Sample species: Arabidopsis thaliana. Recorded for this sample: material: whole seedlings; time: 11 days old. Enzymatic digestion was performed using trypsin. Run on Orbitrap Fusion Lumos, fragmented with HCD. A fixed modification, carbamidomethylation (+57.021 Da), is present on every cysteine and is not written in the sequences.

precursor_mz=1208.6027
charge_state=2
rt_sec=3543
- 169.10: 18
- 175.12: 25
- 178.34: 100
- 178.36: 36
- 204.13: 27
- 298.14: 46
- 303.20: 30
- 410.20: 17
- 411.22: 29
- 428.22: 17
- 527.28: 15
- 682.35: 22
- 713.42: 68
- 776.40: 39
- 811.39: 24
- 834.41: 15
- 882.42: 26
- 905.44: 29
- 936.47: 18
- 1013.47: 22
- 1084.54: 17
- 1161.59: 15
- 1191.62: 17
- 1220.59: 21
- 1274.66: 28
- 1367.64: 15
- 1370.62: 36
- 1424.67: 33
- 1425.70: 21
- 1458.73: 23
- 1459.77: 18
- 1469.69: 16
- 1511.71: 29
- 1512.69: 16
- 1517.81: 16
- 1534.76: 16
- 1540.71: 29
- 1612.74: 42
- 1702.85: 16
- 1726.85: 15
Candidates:
- (carb)-TLTSVHEAMLEDVAYPAEIVGK [more likely than not, 65%]
- something else [less likely, 35%]
Identified fragments:
- 204.13: y2
- 298.14: int. PAE
- 303.20: y3
- 411.22: int. PAEI
- 428.22: b4-H2O
- 527.28: b5-H2O
- 682.35: b6
- 713.42: y7
- 811.39: b7
- 882.42: b8
- 936.47: y17²⁺
- 1013.47: b9
- 1370.62: b12
- 1469.69: b13
- 1534.76: y14
- 1540.71: b14